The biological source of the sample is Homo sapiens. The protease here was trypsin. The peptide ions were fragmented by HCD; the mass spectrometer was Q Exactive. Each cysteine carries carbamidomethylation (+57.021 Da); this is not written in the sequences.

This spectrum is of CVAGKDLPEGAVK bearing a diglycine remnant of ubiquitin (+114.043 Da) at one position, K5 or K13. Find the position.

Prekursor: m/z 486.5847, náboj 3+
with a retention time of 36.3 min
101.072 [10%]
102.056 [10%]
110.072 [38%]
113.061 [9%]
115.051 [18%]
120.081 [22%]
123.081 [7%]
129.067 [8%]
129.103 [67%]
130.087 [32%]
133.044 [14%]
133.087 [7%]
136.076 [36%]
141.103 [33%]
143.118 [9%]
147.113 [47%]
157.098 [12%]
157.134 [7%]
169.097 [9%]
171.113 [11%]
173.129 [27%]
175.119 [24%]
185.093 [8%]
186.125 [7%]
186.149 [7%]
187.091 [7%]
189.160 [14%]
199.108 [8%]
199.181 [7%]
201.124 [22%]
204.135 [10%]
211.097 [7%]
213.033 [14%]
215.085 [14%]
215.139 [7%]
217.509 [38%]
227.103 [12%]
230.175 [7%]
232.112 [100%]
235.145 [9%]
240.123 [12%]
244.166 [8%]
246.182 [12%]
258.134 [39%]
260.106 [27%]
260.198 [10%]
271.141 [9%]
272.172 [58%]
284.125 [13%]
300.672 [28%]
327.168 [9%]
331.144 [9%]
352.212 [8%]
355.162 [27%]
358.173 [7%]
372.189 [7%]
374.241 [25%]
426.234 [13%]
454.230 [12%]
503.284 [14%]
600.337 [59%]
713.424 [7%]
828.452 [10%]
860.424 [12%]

It is K5, and not K13, that fits y1 at 147.113, y6^2 at 300.672 and y6 at 600.337. The residue carrying it is K5: CVAGK[GG]DLPEGAVK.

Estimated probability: 99%
Matched peaks: 102.056: Imm-E, 129.103: y1-H2O, 130.087: y1-NH3, 133.044: a1, 147.113: y1, 232.112: a2, 246.182: y2, 260.106: b2, 284.125: int. PEG, 300.672: y6^2, 331.144: b3, 355.162: int. PEGA, 374.241: y4, 454.230: int. PEGAV, 503.284: y5, 600.337: y6, 713.424: y7, 828.452: y8